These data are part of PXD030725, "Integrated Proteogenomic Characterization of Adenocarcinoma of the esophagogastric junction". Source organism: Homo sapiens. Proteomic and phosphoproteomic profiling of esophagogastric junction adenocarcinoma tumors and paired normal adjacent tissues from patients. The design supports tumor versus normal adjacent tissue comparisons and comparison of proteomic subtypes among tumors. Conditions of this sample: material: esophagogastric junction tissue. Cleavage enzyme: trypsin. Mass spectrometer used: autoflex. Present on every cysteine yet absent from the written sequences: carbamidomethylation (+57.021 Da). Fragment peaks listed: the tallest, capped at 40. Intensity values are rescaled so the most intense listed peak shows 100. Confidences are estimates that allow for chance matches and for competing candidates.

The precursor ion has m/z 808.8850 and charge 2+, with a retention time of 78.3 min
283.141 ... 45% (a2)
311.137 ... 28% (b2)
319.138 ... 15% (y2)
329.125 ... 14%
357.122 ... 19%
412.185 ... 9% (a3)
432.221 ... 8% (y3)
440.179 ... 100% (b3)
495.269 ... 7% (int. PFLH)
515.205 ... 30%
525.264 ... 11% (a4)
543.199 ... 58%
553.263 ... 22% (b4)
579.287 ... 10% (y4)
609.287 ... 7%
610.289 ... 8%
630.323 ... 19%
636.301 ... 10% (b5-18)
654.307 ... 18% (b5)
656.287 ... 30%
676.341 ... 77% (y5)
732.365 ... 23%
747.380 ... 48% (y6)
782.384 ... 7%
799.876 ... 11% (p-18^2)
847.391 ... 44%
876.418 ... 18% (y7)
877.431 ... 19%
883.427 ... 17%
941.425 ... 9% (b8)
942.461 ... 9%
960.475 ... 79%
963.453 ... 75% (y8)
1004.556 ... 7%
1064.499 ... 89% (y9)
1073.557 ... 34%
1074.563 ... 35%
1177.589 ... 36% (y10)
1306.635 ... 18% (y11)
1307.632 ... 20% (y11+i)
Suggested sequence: YFEITSEAPFLHY
Certainty: almost certain, 99%
Could also be: -
Theoretical neutral mass: 1615.7559 Da
Error: -0.3 ppm
Bond coverage: 10 of 12
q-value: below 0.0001
Source protein: Coronin-1A (CORO1A, P31146)
Protein positions: 294-306
Organism: Homo sapiens
Neutral mass: 1615.755 Da
Termini: one end was not made by the enzyme
Order not shown by the fragments: Y1-F2, H12-Y13